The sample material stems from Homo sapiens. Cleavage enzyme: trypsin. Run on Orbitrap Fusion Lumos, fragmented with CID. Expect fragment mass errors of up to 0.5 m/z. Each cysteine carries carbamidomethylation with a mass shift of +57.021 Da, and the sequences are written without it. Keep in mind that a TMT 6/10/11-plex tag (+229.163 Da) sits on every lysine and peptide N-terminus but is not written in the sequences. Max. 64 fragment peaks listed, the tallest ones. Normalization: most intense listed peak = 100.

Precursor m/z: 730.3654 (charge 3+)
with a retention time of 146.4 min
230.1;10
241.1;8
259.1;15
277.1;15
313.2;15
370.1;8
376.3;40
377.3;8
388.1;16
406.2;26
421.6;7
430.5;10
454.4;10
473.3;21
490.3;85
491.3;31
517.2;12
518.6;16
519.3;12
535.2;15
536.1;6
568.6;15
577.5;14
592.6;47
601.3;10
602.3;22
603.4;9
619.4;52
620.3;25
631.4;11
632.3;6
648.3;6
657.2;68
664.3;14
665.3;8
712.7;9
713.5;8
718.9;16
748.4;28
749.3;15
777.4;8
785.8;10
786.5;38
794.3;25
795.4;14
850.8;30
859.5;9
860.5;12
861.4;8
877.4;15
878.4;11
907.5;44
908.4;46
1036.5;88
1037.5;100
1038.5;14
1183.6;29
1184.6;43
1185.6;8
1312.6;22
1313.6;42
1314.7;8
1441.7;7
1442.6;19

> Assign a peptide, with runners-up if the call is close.
TWNYLEFEEEENK
Match confidence: 99%

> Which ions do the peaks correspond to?
b_2²⁺	259.1
y_1	376.3
y_1 13C	377.3
b_5²⁺	454.4
y_2-NH3	473.3
y_2	490.3
y_2 13C	491.3
b_2	517.2
y_7²⁺	577.5
b_7²⁺	592.6
y_3-H2O	601.3
y_3-NH3	602.3
y_3-NH3 13C	603.4
y_3	619.4
y_3 13C	620.3
b_3	631.4
b_8²⁺	657.2
y_4	748.4
y_4 13C	749.3
b_10²⁺	785.8
b_4	794.3
b_4 13C	795.4
b_11²⁺	850.8
y_5-H2O	859.5
y_5-NH3	860.5
y_5-NH3 13C	861.4
y_5	877.4
b_5 or b_12²⁺	907.5
b_6	1036.5
b_7	1183.6
b_8	1312.6
b_9	1441.7

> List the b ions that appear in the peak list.
b2, b3, b4, b5, b6, b7, b8, b9, b10 and b11.

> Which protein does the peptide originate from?
Glomulin (GLMN, Q92990), residues 268 to 280.